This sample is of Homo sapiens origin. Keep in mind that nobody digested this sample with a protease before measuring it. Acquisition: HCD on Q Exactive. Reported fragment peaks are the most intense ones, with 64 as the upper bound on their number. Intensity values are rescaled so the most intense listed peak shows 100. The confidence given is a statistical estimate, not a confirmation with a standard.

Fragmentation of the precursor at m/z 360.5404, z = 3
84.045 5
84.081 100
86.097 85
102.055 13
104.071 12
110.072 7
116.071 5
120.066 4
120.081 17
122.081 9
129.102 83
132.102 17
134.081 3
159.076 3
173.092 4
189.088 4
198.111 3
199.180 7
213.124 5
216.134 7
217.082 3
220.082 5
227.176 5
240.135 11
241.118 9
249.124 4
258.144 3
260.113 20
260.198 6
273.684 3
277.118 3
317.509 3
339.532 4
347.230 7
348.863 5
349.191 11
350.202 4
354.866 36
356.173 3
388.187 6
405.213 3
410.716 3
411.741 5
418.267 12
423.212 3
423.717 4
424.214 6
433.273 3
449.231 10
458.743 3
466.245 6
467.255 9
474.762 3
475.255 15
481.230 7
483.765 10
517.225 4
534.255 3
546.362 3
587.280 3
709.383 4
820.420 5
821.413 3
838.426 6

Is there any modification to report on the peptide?
None.

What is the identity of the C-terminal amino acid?
Leucine or isoleucine, symbol L/I.

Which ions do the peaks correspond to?
y(1) +I 132.10; y(2) +K 260.20; y(3) +S 347.23; y(4) +A 418.27; y(5) +K 546.36; y(5)(2+) 273.68; y(7)(2+) +FE 411.74; b(2) +KE 258.14; b(3) +F 405.21; b(4) +E 534.26; b(7) +KAS 820.42; b(7)(2+) 410.72; b(8)(2+) +K 474.76; y(8)-H2O(2+) 467.26; b(2)-H2O 240.14; b(2)-NH3 241.12; b(3)-NH3 388.19; b(4)-NH3 517.23; b(8)-NH3(2+) 466.25; precursor-NH3(3+) 354.87; imm(E-H2O) 84.05; imm(K-NH3) 84.08; imm(L/I) 86.10; imm(E) 102.06; imm(F) 120.08

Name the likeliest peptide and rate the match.
KEFEKASKI
Chance of being right: 0.99

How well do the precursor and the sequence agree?
theoretical_mz=360.5414; error=-2.7 ppm.

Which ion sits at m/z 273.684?
m/z 273.684 represents y(5)(2+), namely the last 5 residues (KASKI), charge 2+.